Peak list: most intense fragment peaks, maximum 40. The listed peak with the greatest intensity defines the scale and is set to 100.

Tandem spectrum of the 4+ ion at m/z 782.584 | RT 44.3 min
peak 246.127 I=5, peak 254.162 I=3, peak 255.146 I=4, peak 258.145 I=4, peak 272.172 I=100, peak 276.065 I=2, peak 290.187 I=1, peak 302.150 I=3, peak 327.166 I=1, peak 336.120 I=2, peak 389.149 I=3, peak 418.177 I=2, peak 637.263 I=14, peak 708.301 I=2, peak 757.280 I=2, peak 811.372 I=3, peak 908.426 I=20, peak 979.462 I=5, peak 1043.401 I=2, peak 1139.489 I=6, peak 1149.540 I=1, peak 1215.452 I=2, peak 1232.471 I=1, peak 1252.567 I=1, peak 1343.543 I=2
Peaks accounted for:
272.17	y2
811.37	y7
908.43	y8
979.46	y9
1139.49	y10
1252.57	y11
258.15	b3
418.18	b4
254.16	y2-H2O
255.15	y2-NH3
276.07	internal DC[Carbamidomethyl]
302.15	internal PGF
336.12	internal YGD
389.15	internal C[Carbamidomethyl]ID
637.26	internal PGFYGD
Proposed peptides:
- TGVC[Carbamidomethyl]IDC[Carbamidomethyl]AHNTAGDKC[Carbamidomethyl]DIC[Carbamidomethyl]APGFYGDPR, 90%
Chemical formula: C128H195N39O45S4
Explained intensity: 90%
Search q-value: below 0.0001

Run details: This one is from Schistosoma mansoni. Conditions of this sample: material: esophageal fragment; time: adult, 45 days after mouse infection. The peptides come from proteins digested with trypsin.